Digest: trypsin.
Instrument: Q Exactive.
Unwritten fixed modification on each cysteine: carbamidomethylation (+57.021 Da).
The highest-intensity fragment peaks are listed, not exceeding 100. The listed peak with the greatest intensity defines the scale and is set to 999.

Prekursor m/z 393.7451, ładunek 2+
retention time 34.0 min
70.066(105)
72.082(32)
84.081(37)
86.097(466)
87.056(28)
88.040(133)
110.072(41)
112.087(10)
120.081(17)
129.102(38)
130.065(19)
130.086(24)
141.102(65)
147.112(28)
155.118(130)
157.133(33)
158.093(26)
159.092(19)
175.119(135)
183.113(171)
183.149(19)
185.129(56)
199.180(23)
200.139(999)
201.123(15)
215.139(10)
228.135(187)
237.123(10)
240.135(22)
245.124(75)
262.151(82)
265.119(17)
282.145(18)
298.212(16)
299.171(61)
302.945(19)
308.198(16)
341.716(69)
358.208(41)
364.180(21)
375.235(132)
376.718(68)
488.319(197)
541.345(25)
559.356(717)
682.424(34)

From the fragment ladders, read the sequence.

For the precursor at m/z 393.7451 in charge state 2+, the neutral mass is 785.476 Da.

y ions read from the C-terminal end; the starting point is water plus a proton (19.018):
y1 175.119: +156.101 = R
y2 262.151: +87.032 = S
y3 375.235: +113.084 = L/I
y4 488.319: +113.084 = L/I
y5 559.356: +71.037 = A
Step from the final y ion to the whole peptide (MH+): 227.13 = maybe A + R, or L/I + N, or Q + V; order not shown

b ladder, read from the N-terminal end, beginning with a proton (1.007):
b2 228.135: +227.128 = maybe A + R, or L/I + N, or Q + V; order not shown
b3 299.171: +71.036 = A

The steps fix <gap 227.128>ALLSR, where a mass stands for residues that they leave open. L = Leu or Ile.

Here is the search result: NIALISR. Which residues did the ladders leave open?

NI accounts for the 227.128 gap (calc. 227.127).
Its calculated mass is 785.476 Da, and the precursor gives 785.476.

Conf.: 0.99
Matched peaks: 175.119 y(1), 262.151 y(2), 375.235 y(3), 488.319 y(4), 559.356 y(5), 228.135 b(2), 299.171 b(3), 158.093 y(1)-NH3, 245.124 y(2)-NH3, 358.208 y(3)-NH3, 541.345 y(5)-H2O, 282.145 b(3)-NH3, 87.056 a(1), 200.139 a(2), 157.133 int. IA-CO, 183.113 int. IS-H2O, 185.129 int. IA, 201.123 int. IS, 298.212 int. IAL, 86.097 imm. L/I, 112.087 imm. R-NH3